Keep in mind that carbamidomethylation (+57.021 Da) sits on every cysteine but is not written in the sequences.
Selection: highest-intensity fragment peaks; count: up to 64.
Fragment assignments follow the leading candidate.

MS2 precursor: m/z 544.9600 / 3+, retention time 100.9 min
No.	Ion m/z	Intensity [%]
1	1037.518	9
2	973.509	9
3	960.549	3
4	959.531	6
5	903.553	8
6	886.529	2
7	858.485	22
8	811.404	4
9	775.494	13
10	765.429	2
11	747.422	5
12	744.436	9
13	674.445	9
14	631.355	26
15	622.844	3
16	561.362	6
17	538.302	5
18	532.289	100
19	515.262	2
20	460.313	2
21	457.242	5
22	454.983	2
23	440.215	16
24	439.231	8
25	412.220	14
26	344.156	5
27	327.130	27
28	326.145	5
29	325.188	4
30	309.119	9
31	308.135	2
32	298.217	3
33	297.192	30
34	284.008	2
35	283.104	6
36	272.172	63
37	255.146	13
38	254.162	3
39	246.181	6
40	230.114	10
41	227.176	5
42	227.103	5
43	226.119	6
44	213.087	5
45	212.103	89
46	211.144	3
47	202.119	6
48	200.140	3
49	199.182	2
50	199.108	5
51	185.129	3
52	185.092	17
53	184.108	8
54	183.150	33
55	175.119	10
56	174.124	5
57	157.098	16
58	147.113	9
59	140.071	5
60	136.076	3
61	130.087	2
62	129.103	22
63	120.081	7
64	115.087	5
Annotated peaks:
m/z 120.081: F immonium
m/z 129.103: a(1)
m/z 136.076: Y immonium
m/z 157.098: b(1)
m/z 175.119: y(1)
m/z 254.162: y(2)-H2O
m/z 255.146: y(2)-NH3
m/z 272.172: y(2)
m/z 326.145: int. QTN-H2O
m/z 344.156: int. QTN
m/z 457.242: int. QTNL
m/z 515.262: y(4)-NH3
m/z 532.289: y(4)
m/z 631.355: y(5)
m/z 744.436: y(6)
m/z 858.485: y(7)
m/z 959.531: y(8)
Candidate peptides:
1. (carb)-LIEFQTNLVPYPR | highly likely
Chemical formula: C76H117N19O21 | Monoisotopic mass: 1631.8671 Da | Precursor error: -5.5 ppm | Taxon: Homo sapiens | Neutral mass: 1631.858 Da | Order taken from the database: I2-Q5, P10-Y11

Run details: The sample comes from Homo sapiens. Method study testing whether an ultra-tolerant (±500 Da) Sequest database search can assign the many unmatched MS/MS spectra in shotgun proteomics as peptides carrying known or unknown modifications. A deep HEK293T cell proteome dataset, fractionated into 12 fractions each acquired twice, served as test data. Sample conditions: strain: HEK293T; material: cells; method: Q Exactive, data-dependent MS/MS. Fragmentation was done with HCD.